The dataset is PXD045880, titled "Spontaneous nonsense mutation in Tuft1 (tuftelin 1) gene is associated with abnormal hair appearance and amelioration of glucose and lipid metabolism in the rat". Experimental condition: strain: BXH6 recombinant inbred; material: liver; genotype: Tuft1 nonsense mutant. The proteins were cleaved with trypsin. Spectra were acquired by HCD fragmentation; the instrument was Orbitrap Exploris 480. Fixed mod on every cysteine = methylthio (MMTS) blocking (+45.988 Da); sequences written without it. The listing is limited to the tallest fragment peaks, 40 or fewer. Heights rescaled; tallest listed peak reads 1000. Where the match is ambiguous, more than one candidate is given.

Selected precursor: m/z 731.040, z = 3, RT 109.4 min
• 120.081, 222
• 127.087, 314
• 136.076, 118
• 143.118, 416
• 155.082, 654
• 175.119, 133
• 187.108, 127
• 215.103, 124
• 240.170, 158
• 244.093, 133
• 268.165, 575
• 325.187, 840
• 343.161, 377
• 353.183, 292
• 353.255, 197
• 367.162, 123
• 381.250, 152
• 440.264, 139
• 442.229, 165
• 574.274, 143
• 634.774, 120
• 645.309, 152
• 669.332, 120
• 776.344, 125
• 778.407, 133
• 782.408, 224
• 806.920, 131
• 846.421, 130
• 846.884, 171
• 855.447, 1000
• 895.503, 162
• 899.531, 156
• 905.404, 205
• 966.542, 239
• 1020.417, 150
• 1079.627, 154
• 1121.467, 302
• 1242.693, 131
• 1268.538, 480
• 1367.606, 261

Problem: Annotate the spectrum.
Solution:
669.332  y6
782.408  y7
895.503  y8
966.542  y9
1079.627  y10
1242.693  y11
778.407  y14^2
806.920  y15^2
855.447  y16^2
353.183  b4
155.082  a2
325.187  a4
367.162  internal PGPD
136.076  immonium Y

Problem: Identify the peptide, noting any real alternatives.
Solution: (pyro)-QAGIEPGPDTYLALLNAHAEK [99%]
Probable co-eluting peptide: GPLLVQDVVFTDEMAHFDR [z=3] - y1 175.119, b3 268.165, b4 381.250, y4 574.274, y5 645.309, y8 1020.417, y9 1121.467, y10 1268.538, y11 1367.606